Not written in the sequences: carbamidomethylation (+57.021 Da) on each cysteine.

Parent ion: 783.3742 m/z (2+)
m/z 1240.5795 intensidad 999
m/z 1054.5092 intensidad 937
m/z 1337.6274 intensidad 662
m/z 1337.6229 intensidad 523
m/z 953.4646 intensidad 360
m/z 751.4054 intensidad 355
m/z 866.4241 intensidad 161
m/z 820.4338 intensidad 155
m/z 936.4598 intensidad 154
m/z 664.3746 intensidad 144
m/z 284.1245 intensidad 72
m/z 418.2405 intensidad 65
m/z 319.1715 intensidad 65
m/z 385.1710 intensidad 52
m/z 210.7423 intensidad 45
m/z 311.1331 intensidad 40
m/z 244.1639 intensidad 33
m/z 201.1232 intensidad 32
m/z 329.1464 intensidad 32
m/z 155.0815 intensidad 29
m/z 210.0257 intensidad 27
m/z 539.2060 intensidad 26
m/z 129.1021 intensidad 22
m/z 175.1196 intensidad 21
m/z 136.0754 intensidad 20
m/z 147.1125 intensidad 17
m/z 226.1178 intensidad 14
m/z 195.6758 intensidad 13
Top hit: VEPGETSDSFVVSGR
Confidence: high, 99%
Theoretical neutral mass: 1564.7369 Da | Mass error: -2.0 ppm | Intensity explained: 78% | Cleavages seen: 10 of 14 | Observed mass: 1564.734 Da | Stretches of unproven order: V1-E2, G4-E5, F10-V11, S13-G14
Ions assigned: y12 at 1240.5795 | y10 at 1054.5092 | y13 at 1337.6274 | y9 at 953.4646 | y7 at 751.4054 | y8 at 866.4241 | y6 at 664.3746 | internal EPG at 284.1245 | y4 at 418.2405 | y3 at 319.1715 | internal PGET at 385.1710 | a2 at 201.1232 | internal PG at 155.0815 | y1 at 175.1196

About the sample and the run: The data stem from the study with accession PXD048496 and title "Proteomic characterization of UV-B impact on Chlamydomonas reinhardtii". organism=Chlamydomonas reinhardtii. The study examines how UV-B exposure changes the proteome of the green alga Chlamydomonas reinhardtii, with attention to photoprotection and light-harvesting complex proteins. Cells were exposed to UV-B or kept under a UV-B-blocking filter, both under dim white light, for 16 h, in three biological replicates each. Sample details: material: cells, membrane-enriched pellet; treatment: UV-B; time: 16 h; medium: High Salt Medium. Digest: trypsin. Tandem mass spectra were obtained on Q Exactive HF.